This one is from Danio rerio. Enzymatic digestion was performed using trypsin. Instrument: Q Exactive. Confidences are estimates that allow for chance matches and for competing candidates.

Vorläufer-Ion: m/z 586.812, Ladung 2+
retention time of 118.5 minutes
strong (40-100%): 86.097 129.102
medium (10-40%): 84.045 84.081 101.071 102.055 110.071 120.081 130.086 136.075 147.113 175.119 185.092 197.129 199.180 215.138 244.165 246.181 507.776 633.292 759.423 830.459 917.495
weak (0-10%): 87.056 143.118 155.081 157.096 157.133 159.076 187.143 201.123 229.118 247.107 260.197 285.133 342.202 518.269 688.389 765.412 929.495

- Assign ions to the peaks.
  y1 +K = 147.113, y2 +I = 260.197, y6 = 688.389, y7 +A = 759.423, y8 +A = 830.459, y9 +S = 917.495, y10++ +P = 507.776, b2 +TG = 159.076, y1-H2O = 129.102, y1-NH3 = 130.086, immonium E-H2O = 84.045, immonium K-NH3 = 84.081, immonium L/I = 86.097, immonium E = 102.055

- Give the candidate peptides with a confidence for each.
  * TGPSAAEVEAIK (99%)

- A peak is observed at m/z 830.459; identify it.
  m/z 830.459 is labelled y8, which refers to the last 8 residues (AAEVEAIK), charge 1+.